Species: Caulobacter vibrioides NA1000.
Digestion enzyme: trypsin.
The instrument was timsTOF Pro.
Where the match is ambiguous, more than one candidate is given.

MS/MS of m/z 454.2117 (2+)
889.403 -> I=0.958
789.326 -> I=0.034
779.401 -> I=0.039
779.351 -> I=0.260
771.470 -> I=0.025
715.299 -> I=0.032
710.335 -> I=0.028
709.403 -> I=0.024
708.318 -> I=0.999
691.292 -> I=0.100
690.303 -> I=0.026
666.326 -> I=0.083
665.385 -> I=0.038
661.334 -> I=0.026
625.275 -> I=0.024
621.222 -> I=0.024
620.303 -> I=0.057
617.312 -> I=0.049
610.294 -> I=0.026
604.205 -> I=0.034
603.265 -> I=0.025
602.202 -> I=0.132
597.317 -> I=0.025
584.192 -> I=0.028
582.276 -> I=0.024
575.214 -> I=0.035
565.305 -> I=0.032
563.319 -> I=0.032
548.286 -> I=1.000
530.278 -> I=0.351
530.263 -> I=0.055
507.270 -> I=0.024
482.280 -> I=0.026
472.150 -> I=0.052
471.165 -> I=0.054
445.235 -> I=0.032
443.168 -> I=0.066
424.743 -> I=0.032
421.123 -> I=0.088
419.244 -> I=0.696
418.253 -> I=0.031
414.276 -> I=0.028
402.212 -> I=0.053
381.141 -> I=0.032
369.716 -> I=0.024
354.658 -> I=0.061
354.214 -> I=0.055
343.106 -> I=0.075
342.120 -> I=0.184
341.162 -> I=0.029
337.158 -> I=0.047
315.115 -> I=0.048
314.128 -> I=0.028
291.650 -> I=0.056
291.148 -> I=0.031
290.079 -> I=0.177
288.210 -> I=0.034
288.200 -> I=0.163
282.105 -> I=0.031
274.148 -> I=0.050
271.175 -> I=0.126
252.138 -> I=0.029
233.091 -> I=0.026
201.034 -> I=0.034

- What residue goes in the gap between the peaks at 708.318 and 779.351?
  Measured gap 71.033 versus residue mass 71.037: a match to alanine (A).

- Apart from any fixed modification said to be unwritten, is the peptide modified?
  Yes, the peptide bears carbamidomethylation on C3.

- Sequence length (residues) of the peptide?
  7 residues in total.

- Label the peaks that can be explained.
  y2-NH3+ 271.175
y2+ 288.200
internal-C(+57.02)E 290.079
b3-H2O+ 342.120
b3-NH3+ 343.106
y5++ 354.658
y3-NH3+ 402.212
y3+ 419.244
internal-C(+57.02)EM 421.123
b4-H2O+ 471.165
b4-NH3+ 472.150
y4-H2O+ 530.278
y4+ 548.286
b5-H2O+ 602.202
y5-H2O+ 690.303
y5-NH3+ 691.292
y5+ 708.318
b6-H2O+ 715.299
y6+ 779.351

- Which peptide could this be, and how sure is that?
  QAC(+57.02)EMLR
Estimated confidence: 0.99

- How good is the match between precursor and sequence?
  The theoretical value, m/z 454.2099, yields a relative error of +4.1 ppm.

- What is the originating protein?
  NADH-quinone oxidoreductase subunit D (nuoD, Q9A6X4), residues 279 to 285.

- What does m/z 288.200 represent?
  The signal at m/z 288.200 corresponds to y2+, namely the last 2 residues (LR), charge 1+.

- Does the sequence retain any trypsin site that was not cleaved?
  Missed cleavages: none.